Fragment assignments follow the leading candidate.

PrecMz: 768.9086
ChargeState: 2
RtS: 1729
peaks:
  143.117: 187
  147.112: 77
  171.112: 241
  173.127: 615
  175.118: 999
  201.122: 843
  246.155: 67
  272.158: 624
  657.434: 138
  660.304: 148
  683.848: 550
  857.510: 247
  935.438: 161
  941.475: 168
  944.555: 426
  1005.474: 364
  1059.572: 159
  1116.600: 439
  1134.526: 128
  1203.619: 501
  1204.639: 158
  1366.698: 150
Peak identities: 143.117 = a2 | 171.112 = b2 | 175.118 = y1 | 657.434 = y6 | 683.848 = y13^2+ | 857.510 = y8 | 944.555 = y9 | 1059.572 = y10 | 1116.600 = y11 | 1203.619 = y12 | 1366.698 = y13
Top hit: AVYSGDSAELAAVKR
Confidence: 0.99
Modifications: none | Molecular formula: C66H109N19O23 | Calculated mass: 1535.7944 Da | Bond coverage: 8 of 14 | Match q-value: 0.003 | Precursor neutral mass: 1535.803 Da | Order not fixed by the main ion series: A1-V2, A8-E9, L10-K14

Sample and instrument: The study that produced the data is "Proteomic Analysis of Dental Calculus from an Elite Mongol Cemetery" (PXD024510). Shotgun palaeoproteomics of ancient human dental calculus from Mongol-era elite individuals in permafrost burials was used to detect dietary proteins, especially milk proteins from yak, horse, cattle and sheep/goat. Calculus from 11 adult individuals was analysed, one run per individual, with no experimental groups. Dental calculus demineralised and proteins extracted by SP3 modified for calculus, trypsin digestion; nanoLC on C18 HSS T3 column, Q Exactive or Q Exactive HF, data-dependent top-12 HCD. Conditions of this sample: organism: Homo sapiens; material: dental calculus (archaeological); extract: SP3 protein extraction, trypsin digest. The proteins had been digested by trypsin.